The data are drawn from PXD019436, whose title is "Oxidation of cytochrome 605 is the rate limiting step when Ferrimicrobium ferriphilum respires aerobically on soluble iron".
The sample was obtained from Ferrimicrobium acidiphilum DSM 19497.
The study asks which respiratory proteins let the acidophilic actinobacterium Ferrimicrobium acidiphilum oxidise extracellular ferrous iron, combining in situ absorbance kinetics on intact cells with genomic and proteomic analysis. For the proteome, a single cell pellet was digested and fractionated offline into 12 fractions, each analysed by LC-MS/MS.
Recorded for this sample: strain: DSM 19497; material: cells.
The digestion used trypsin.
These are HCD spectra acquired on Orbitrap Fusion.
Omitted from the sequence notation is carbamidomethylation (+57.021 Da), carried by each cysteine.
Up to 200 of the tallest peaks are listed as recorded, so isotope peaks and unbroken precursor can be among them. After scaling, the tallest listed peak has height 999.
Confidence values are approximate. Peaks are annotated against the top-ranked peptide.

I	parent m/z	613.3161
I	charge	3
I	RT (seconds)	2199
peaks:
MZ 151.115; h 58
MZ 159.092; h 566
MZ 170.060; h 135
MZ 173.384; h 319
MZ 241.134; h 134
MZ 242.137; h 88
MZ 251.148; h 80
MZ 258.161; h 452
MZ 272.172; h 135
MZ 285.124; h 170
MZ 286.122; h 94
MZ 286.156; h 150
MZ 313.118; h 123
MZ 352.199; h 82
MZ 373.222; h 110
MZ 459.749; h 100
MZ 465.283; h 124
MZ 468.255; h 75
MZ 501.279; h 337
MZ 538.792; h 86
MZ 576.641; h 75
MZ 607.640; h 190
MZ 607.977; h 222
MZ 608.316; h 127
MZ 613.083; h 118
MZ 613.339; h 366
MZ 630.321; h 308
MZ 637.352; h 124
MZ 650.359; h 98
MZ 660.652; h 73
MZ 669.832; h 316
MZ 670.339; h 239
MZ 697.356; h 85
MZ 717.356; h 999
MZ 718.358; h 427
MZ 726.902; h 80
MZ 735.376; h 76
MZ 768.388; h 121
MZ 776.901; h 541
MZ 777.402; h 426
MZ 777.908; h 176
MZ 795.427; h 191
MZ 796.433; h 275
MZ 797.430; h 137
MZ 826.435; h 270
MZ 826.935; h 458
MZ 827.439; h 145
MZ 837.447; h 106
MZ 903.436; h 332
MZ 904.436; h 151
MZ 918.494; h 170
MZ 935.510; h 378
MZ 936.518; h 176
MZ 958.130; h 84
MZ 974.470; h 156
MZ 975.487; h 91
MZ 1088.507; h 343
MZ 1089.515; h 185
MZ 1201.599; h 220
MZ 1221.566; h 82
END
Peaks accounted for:
- y2 +PR, 272.172
- y3 +T, 373.222
- y4 +Q, 501.279
- y4++, 251.148
- y5 +E, 630.321
- y6 +S, 717.356
- y7 +W, 903.436
- y8 +A, 974.470
- y9 +N, 1088.507
- y10 +L, 1201.599
- y11++ +H, 669.832
- y13++ +TL, 776.901
- y14++ +V, 826.435
- b2 +WV, 286.156
- b5 +TLH, 637.352
- b8 +LNA, 935.510
- b8++, 468.255
- y13-NH3++, 768.388
- b8-NH3, 918.494
- b8-NH3++, 459.749
- a2, 258.161
- parent-NH3+++, 607.640
- TLH internal, 352.199
- TLHL internal, 465.283
- W immonium, 159.092
- parent-NH3+++ iso1, 607.977
- parent-NH3+++ iso2, 608.316
- y11++ iso1, 670.339
- y6 iso1, 718.358
- y13++ iso1, 777.402
- y13++ iso2, 777.908
- y14++ iso1, 826.935
- y14++ iso2, 827.439
- y7 iso1, 904.436
- b8 iso1, 936.518
- y9 iso1, 1089.515
Call: WVTLHLNAWSEQTPR
How sure: 99%
Modifications: none | Theoretical neutral mass: 1836.9271 Da | Error: -0.4 ppm | Cleavages seen: 12 of 14 | Protein's organism: Ferrimicrobium acidiphilum | Observed mass: 1836.926 Da | Residues whose order the peaks leave open: T3-L4, P14-R15